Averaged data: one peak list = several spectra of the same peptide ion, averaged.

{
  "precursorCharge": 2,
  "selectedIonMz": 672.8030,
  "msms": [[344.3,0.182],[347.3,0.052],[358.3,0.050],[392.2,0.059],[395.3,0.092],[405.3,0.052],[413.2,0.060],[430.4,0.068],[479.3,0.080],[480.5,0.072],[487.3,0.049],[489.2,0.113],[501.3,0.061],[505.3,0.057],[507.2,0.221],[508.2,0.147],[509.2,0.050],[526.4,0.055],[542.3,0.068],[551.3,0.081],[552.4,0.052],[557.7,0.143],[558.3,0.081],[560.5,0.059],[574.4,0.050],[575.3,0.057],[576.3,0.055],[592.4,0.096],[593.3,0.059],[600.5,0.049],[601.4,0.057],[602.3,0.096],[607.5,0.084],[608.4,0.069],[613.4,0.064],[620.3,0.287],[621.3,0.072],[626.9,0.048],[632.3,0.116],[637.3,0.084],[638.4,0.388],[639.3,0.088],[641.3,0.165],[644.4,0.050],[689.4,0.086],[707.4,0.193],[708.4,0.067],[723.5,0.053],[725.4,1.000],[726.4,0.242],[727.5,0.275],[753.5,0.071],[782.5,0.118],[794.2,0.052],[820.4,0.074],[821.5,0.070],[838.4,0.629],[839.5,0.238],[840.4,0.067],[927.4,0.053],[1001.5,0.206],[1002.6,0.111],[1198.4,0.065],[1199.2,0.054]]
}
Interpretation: DDLYLSSEQM[Oxidation]K - secure
Mods: oxidation on M10
Calculated monoisotopic mass: 1343.5915 Da
Protein match: Ribonuclease R (rnr, P21499)
Position in protein: 106-116
What each peak is: 344.3 -> b3, 405.3 -> y3-NH3, 479.3 -> a4, 489.2 -> b4-H2O, 501.3 -> y8 2+, 507.2 -> b4, 551.3 -> y4, 602.3 -> b5-H2O, 620.3 -> b5, 638.4 -> y5, 639.3 -> y5 iso1, 689.4 -> b6-H2O, 707.4 -> b6, 725.4 -> y6, 726.4 -> y6 iso1, 820.4 -> y7-H2O, 838.4 -> y7, 839.5 -> y7 iso1, 1001.5 -> y8, 1002.6 -> y8 iso1, 1198.4 -> b10

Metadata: Organism(s): Escherichia coli. MS/MS fragmentation: CID. Fragments were measured at unit resolution, so match them within 0.5 m/z.